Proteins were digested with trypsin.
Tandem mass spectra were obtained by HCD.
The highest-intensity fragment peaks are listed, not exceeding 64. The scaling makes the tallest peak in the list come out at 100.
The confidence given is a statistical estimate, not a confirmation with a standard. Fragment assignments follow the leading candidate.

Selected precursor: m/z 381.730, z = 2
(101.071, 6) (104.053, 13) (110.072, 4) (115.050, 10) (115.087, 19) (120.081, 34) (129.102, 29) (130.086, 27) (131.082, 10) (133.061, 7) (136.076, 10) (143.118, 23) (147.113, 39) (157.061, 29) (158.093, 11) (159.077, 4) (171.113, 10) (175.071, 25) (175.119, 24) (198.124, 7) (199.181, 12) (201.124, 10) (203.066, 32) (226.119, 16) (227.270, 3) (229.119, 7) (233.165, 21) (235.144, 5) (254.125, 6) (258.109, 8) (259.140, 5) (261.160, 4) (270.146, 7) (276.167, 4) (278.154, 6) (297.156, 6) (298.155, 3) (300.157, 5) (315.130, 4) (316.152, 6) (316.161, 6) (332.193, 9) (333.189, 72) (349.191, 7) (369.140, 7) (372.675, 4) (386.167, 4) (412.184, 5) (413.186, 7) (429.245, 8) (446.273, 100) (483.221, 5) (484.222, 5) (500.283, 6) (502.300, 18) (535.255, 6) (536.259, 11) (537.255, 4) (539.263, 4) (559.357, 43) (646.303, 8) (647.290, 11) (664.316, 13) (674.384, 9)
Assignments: -
Sequences that fit: none found
Precursor neutral mass: 761.445 Da